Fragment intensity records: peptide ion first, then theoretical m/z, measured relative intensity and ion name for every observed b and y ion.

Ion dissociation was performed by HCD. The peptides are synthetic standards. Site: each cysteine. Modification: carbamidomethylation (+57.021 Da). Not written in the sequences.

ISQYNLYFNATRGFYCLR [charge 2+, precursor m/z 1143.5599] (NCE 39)
175.119	23	y1
201.123	3	b2
288.203	2	y2
329.182	5	b3
448.234	2	y3
606.288	7	b5
611.297	5	y4
702.846	3	y11++
736.370	2	b12++
758.365	3	y5
784.377	3	y12++
815.387	12	y6
840.919	2	y13++
897.941	2	y14++
979.473	4	y15++
1087.018	3	y17++
1143.547	100	b9
1567.747	2	y12

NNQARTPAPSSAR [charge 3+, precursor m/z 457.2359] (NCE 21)
229.093	12	b2
259.140	79	y5++
292.649	7	b5++
343.172	12	b6++
357.152	11	b3
391.699	4	b7++
420.220	11	y4
427.217	25	b8++
471.759	12	y9++
507.278	66	y10++
517.273	100	y5
562.776	7	b11++
571.307	85	y11++
588.310	7	y6
628.329	18	y12++
685.363	15	y7
853.427	18	b8

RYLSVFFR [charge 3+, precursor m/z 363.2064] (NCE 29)
175.119	39	y1
235.132	4	y3++
320.172	33	b2
322.187	55	y2
433.256	27	b3
469.256	100	y3
520.288	56	b4
568.324	16	y4
619.356	11	b5
655.356	10	y5

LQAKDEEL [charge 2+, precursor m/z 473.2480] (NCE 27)
132.102	26	y1
242.150	40	b2
261.145	2	y2
313.187	6	b3
343.179	1	b6++
390.187	1	y3
407.701	21	b7++
416.706	6	y7++
505.214	1	y4
556.309	2	b5
633.309	8	y5
685.352	8	b6
704.346	100	y6
814.394	38	b7
832.405	21	y7